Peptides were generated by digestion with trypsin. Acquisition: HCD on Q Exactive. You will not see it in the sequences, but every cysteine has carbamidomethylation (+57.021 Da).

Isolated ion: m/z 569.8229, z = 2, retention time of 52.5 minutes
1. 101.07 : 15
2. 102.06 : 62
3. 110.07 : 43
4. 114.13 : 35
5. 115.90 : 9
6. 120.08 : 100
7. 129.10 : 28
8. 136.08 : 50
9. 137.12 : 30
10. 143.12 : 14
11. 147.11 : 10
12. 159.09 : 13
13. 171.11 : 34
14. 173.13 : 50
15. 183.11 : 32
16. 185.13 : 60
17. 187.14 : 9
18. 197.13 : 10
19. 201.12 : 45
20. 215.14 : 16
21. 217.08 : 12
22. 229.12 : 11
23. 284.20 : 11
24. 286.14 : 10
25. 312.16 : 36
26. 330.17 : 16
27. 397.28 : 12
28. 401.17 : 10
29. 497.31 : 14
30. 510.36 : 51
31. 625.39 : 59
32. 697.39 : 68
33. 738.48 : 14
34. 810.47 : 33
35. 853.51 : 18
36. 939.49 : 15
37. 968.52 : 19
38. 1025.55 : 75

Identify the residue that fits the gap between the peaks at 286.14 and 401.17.
Subtraction gives 115.03, which matches the residue mass of aspartate (D) (115.03).

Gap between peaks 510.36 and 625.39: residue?
With a residue mass of 115.03, aspartate (D) matches the gap of 115.03.

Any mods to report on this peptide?
Yes. Present: a heavy SILAC label on R10.

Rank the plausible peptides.
LGDDIDLIVR(+10)
Match probability: 99%

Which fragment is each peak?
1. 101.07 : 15 none
2. 102.06 : 62 none
3. 110.07 : 43 none
4. 114.13 : 35 none
5. 115.90 : 9 none
6. 120.08 : 100 none
7. 129.10 : 28 none
8. 136.08 : 50 none
9. 137.12 : 30 none
10. 143.12 : 14 a2
11. 147.11 : 10 none
12. 159.09 : 13 none
13. 171.11 : 34 b2
14. 173.13 : 50 none
15. 183.11 : 32 none
16. 185.13 : 60 y1
17. 187.14 : 9 none
18. 197.13 : 10 none
19. 201.12 : 45 none
20. 215.14 : 16 none
21. 217.08 : 12 none
22. 229.12 : 11 none
23. 284.20 : 11 y2
24. 286.14 : 10 b3
25. 312.16 : 36 none
26. 330.17 : 16 none
27. 397.28 : 12 y3
28. 401.17 : 10 b4
29. 497.31 : 14 none
30. 510.36 : 51 y4
31. 625.39 : 59 y5
32. 697.39 : 68 none
33. 738.48 : 14 y6
34. 810.47 : 33 none
35. 853.51 : 18 y7
36. 939.49 : 15 none
37. 968.52 : 19 y8
38. 1025.55 : 75 y9

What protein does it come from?
Eukaryotic translation initiation factor 3 subunit D (EIF3D, O15371, Homo sapiens), residues 365 to 374.

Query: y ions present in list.
y1, y2, y3, y4, y5, y6, y7, y8 and y9.